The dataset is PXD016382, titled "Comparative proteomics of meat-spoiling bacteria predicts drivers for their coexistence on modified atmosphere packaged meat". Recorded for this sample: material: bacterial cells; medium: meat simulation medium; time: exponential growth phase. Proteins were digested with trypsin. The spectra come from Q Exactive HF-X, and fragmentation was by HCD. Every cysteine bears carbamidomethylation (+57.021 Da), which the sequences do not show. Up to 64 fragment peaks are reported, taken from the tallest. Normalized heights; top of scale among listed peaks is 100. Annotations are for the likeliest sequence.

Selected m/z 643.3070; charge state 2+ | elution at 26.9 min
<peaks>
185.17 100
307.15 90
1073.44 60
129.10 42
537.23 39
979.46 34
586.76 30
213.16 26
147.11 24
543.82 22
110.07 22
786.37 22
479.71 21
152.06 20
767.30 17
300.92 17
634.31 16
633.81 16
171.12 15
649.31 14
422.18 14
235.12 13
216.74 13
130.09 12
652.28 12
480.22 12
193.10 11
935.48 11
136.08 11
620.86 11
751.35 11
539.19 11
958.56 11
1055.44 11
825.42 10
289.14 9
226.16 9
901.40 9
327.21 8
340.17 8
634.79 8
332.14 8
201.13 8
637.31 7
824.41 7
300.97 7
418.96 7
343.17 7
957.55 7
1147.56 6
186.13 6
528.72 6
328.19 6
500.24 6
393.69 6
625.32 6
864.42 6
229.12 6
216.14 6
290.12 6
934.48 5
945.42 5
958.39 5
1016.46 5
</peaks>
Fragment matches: 147.11 [y1], 307.15 [y2], 422.18 [y3], 649.31 [y5], 786.37 [y6], 393.69 [y6^2], 901.40 [y7], 479.71 [y8^2], 1073.44 [y9], 537.23 [y9^2], 586.76 [y10^2], 213.16 [b2], 328.19 [b3], 500.24 [b5], 637.31 [b6], 751.35 [b7], 864.42 [b8], 979.46 [b9], 129.10 [y1-H2O], 130.09 [y1-NH3], 289.14 [y2-H2O], 290.12 [y2-NH3], 1055.44 [y9-H2O], 528.72 [y9-NH3^2], 185.17 [a2], 634.79 [p-NH3^2], 201.13 [int ID-CO], 229.12 [int ID], 343.17 [int NID], 110.07 [imm H]
Call: LVDGDHNIDCK, probability 99%
Modified residues: only the fixed ones
Chemical formula: C52H84N16O20S
Matched intensity: 65%
Bond coverage: 10 of 10
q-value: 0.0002
Protein: Alkylphosphonate utilization protein (CKN69_03315, A0A2R7ZRJ2)
Location: 85-95
Protein's organism: Carnobacterium divergens
Residues whose order the peaks leave open: none